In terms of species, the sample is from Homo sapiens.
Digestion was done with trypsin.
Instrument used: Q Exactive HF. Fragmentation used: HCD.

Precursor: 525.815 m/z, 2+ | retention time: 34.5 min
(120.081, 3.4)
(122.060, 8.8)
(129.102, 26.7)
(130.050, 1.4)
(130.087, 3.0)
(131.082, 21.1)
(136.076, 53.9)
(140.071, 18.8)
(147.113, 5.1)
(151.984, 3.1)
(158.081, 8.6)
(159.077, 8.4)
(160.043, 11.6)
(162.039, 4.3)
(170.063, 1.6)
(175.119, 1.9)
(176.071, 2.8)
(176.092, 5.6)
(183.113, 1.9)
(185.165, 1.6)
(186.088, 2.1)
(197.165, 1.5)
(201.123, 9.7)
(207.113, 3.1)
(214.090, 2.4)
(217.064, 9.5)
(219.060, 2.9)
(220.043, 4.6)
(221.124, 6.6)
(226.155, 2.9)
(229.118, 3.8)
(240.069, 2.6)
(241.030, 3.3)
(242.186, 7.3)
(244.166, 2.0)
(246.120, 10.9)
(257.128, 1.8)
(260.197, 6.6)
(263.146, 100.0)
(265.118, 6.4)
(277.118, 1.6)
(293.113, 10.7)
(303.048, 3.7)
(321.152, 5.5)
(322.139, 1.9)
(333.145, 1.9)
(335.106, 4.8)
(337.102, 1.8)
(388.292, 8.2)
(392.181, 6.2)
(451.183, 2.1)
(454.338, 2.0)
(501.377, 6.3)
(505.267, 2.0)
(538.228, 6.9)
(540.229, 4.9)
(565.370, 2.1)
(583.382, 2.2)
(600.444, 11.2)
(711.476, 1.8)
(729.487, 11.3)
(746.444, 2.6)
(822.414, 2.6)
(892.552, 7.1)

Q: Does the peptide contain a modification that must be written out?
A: None.

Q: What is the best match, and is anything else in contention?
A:
1. SAYEVIKLK 99%

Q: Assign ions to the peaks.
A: immonium Y = 136.076, y1-H2O+ = 129.102, a2+ = 131.082, y6+ = 729.487, y5+ = 600.444, b2+ = 159.077, y3+ = 388.292, y2-H2O+ = 242.186, y7+ = 892.552, y2+ = 260.197, y4+ = 501.377, internal YEV = 392.181, y1+ = 147.113, y1-NH3+ = 130.087, b4+ = 451.183, internal YEVI = 505.267, internal VIKL = 454.338, b3+ = 322.139, y6-H2O+ = 711.476

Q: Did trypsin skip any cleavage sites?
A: 1, on the C-terminal side of K7.

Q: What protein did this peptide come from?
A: L-lactate dehydrogenase B chain (LDHB, P07195), residues 238 to 246 (not unique: other genes encoding it, 1).

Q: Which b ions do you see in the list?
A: b2, b3 and b4.

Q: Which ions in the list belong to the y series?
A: y1, y2, y3, y4, y5, y6 and y7.